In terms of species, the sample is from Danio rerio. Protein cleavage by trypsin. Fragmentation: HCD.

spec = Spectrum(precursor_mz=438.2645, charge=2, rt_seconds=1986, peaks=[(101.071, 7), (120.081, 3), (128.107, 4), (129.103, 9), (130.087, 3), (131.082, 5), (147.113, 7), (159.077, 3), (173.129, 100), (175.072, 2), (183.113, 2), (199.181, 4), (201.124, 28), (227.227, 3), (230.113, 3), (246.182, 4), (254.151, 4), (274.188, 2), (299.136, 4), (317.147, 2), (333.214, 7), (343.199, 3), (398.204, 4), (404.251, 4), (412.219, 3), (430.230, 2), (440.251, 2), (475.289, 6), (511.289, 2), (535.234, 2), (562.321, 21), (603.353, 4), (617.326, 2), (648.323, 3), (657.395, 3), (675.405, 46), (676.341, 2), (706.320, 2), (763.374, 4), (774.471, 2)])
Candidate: TVLSAASVK (confidence 99%)
Modifications: none; Monoisotopic mass: 874.5124 Da; Mass error: +2.4 ppm; Intensity explained: 80%; Organism: Danio rerio
Matched peaks: y1 = 147.113 | y2 = 246.182 | y3 = 333.214 | y4 = 404.251 | y5 = 475.289 | y6 = 562.321 | y7 = 675.405 | y8 = 774.471 | b2 = 201.124 | y1-H2O = 129.103 | y1-NH3 = 130.087 | y7-H2O = 657.395 | b2-H2O = 183.113 | a2 = 173.129 | internal SA-CO = 131.082 | internal SA = 159.077 | internal SAA = 230.113 | internal SAAS = 317.147 | internal LSAA = 343.199